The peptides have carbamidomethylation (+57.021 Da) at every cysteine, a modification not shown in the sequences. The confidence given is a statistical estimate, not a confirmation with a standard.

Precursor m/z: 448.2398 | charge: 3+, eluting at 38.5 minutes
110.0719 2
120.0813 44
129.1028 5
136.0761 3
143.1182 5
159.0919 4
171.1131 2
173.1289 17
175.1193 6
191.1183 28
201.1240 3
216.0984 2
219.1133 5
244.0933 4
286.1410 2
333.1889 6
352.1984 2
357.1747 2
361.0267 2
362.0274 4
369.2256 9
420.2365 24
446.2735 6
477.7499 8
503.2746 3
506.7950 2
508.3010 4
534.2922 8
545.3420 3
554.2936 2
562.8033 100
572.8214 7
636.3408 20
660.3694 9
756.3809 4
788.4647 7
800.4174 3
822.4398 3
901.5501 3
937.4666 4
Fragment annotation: 562.80: y9++ | 120.08: imm F | 191.12: a2 | 420.24: y6++ | 636.34: y10++ | 369.23: y3 | 477.75: y7++ | 534.29: y8++ | 175.12: y1 | 143.12: internal-GL-CO | 219.11: b2 | 159.09: imm W | 937.47: y7-NH3 | 508.30: y4-NH3 | 822.44: y6-NH3 | 286.14: internal-GLD | 352.20: y3-NH3 | 171.11: internal-GL | 554.29: y9-NH3++
Possible peptides:
1. AFGLDWQRPPR: firm
Modified residues: none | Formula: C62H91N19O15 | Error: +2.5 ppm | Explained intensity: 74% | Bonds covered: 7 of 10 | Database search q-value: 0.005 | Neutral mass: 1341.698 Da | Order taken from the database: W6-R8

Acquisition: Proteins were subjected to digestion with trypsin. Mass spectrometer: Orbitrap Fusion Lumos. Fragmentation method: HCD.